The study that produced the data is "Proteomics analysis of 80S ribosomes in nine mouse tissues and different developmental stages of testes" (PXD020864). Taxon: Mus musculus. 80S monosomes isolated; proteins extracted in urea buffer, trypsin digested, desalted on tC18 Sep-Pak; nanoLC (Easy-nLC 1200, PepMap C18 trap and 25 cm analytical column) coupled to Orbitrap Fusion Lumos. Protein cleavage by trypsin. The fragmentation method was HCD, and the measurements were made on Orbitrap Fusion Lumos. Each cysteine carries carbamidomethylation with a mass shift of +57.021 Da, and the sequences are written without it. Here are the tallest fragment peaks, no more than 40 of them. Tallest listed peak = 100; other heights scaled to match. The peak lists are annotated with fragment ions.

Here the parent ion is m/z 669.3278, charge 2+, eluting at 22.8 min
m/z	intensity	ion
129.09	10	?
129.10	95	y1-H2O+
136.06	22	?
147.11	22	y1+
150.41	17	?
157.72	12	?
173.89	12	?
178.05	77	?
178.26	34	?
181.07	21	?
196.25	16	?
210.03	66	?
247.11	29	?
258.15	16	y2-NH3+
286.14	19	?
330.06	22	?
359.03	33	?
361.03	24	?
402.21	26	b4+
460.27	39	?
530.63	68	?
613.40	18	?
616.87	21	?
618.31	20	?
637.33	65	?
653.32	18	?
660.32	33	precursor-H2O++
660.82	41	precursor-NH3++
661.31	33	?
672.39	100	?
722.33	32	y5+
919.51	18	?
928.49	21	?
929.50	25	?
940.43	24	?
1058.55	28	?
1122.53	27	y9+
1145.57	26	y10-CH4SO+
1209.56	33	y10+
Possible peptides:
1. KSADTLWNM[Oxidation]QK (prob. 98%)
Formula: C57H92N16O19S
Calculated monoisotopic mass: 1336.6445 Da
Protein: L-lactate dehydrogenase C chain (Ldhc, P00342)
Position in protein: 318-328
Residues the ladder does not order: A3-D4, T5-L6, W7-Q10